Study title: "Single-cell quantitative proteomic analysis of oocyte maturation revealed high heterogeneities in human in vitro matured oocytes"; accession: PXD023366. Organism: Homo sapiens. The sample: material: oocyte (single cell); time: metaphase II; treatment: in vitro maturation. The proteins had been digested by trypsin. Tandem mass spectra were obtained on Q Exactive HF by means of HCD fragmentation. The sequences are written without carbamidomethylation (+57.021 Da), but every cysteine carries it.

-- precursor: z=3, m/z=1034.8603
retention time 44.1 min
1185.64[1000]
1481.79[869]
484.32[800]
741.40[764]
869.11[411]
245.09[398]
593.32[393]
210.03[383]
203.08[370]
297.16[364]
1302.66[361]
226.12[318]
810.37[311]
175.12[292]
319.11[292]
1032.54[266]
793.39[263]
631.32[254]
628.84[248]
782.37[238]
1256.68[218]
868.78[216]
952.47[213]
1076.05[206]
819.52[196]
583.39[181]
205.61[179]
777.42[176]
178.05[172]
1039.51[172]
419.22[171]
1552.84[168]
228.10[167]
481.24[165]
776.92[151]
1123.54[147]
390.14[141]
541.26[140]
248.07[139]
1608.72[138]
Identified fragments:
m/z 175.12: y1+ +R
m/z 484.32: y4+ +PVL
m/z 583.39: y5+ +V
m/z 819.52: y7+ +HV
m/z 1185.64: y11+
m/z 593.32: y11++
m/z 1256.68: y12+ +A
m/z 628.84: y12++
m/z 1481.79: y14+ +PQ
m/z 741.40: y14++
m/z 776.92: y15++ +A
m/z 1032.54: y20++
m/z 1076.05: y21++ +S
m/z 1302.66: y26++
m/z 782.37: b9+
m/z 952.47: b11+ +GI
m/z 1039.51: b12+ +S
m/z 297.16: b4-H2O+
m/z 481.24: b6-H2O+
m/z 226.12: internal PQ
m/z 541.26: internal PGEGIS
m/z 777.42: y15++ 13C
Potential peptides:
1) VASGPSPGEGISPQSAQAPQAPGDN(-nh3)HVVPVLR (very low)
Observed mass: 3101.559 Da